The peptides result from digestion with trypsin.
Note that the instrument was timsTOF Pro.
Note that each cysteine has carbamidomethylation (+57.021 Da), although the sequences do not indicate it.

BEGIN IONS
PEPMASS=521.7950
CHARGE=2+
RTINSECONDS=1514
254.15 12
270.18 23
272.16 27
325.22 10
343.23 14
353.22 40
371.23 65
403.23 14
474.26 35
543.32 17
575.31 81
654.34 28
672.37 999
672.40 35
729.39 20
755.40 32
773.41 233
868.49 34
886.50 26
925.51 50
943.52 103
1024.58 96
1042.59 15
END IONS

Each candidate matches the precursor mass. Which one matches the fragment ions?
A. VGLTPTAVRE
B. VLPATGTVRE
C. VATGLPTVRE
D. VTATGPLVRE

A

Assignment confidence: 0.99
Explained peaks:
  672.37 y6
  773.41 y7
  943.52 y9
  575.31 y5
  371.23 b4
  925.51 y9-18
  353.22 b4-18
  474.26 y4
  868.49 y8-18
  755.40 y7-18
  272.16 int(GLT)
  886.50 y8
  270.18 b3
  1042.59 p
  403.23 y3
  343.23 a4
  254.15 int(GLT-18)